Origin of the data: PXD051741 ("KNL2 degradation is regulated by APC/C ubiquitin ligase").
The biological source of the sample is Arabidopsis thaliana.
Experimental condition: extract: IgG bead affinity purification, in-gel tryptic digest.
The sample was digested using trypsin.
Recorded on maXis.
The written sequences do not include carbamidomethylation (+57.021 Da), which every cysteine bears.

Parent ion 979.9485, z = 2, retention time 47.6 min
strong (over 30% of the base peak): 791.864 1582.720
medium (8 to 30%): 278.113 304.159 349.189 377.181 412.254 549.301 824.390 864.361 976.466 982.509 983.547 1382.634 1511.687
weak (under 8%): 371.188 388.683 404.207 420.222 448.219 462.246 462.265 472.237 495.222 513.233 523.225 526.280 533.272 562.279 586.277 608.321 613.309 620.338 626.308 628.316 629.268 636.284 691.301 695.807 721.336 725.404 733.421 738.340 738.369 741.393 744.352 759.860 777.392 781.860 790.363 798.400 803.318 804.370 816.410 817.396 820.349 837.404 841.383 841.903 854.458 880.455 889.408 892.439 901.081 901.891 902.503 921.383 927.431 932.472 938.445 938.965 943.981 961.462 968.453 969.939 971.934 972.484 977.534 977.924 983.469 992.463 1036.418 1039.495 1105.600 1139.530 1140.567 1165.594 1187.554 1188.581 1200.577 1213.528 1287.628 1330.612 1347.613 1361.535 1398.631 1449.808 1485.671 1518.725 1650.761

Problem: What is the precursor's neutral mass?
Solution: In daltons, 1957.882, from (m/z − 1.00728) × 2.

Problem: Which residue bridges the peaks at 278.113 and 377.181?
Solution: Observed difference: 99.068. Matching residue: valine (V). Residue mass: 99.068.

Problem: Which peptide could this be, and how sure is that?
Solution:
- GGYVPSGDMQSM[Oxidation]IASSLSR [98%]

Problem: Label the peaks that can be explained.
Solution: y4 at 462.265; y5 at 549.301; y6 at 620.338; y7 at 733.421; y8 at 880.455; y13 at 1398.631; y14 at 1485.671; y15 at 1582.720; y15 2+ at 791.864; b3 at 278.113; b4 at 377.181; b9 at 864.361; y13-NH3 2+ at 691.301; y15-CH4SO at 1518.725; y15-CH4SO 2+ at 759.860; a4 at 349.189
Likely also present: VANYENETDVSEFQWK, charge 2, m/z 979.94; its peaks: b4 at 448.219; y4 at 608.321; b7 at 820.349; y6 at 824.390; b9 at 1036.418; y9 at 1139.530